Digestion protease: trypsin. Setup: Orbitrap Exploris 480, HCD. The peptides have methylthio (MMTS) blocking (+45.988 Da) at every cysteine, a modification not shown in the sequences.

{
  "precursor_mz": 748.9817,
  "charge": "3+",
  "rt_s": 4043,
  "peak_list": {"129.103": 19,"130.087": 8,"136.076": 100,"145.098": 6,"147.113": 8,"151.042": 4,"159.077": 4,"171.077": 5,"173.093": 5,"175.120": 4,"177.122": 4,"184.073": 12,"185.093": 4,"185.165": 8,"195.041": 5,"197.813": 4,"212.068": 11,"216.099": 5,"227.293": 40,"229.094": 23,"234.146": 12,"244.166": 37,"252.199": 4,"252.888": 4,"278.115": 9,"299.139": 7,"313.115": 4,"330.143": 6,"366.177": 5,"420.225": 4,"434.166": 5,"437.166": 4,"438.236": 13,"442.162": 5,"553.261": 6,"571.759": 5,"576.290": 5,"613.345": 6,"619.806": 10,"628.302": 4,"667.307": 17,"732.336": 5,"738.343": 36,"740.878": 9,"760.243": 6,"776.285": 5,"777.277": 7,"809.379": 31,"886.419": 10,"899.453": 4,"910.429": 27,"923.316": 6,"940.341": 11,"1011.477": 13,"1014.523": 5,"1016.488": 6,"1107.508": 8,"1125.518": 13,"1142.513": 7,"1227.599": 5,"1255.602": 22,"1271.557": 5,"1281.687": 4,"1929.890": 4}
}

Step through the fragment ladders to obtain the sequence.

With a charge of 3+, the precursor at m/z 748.9817 amounts to 2243.923 Da as a neutral molecule.

y ladder as read from the C-terminus, with water plus a proton (19.018) as the base:
y1 147.113: +128.095 = K
y2 234.146: +87.033 = S
y4 438.236: +204.090 = a gap (could be F + G, in either order)
y5 553.261: +115.025 = D
y6 667.307: +114.046 = N
y7 738.343: +71.036 = A
y8 809.379: +71.036 = A
y9 910.429: +101.050 = T
y10 1011.477: +101.048 = T
y11 1125.518: +114.041 = N
From the last y ion to the whole peptide (MH+): 1119.41 = unidentified residues

b ladder (N-terminus first), start = proton (1.007):
b2 229.094: +228.087 = a gap (could be M + P, or N + N, in either order)
b3 330.143: +101.049 = T

From b 330.143, y 1125.518 and the neutral mass: 790.28 = unidentified residues

Reading, N- to C-terminus: <228.087>T<790.28>NTTAAND<204.090>SK (unresolved stretches are given as masses).

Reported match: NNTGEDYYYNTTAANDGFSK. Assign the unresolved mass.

NN accounts for the 228.087 gap (calc. 228.086).
GEDYYY accounts for the 790.28 gap (calc. 790.281).
GF accounts for the 204.090 gap (calc. 204.090).
The whole peptide comes to 2243.924 Da, against 2243.923 measured.

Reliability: very high
Peak labels:
- y1-H2O+, 129.10
- y1-NH3+, 130.09
- imm Y, 136.08
- internal-TA-CO, 145.10
- y1+, 147.11
- internal-TG, 159.08
- internal-TA, 173.09
- b2-NH3+, 212.07
- internal-NT, 216.10
- b2+, 229.09
- y2+, 234.15
- internal-YN, 278.12
- b3-NH3+, 313.12
- b3+, 330.14
- y4-H2O+, 420.23
- internal-NDGF, 434.17
- y4+, 438.24
- internal-DYY, 442.16
- y5+, 553.26
- y6+, 667.31
- y7+, 738.34
- b7-H2O+, 776.29
- b7-NH3+, 777.28
- y8+, 809.38
- y9+, 910.43
- b8-NH3+, 940.34
- y10+, 1011.48
- y11-H2O+, 1107.51
- y11+, 1125.52
- y12-NH3+, 1271.56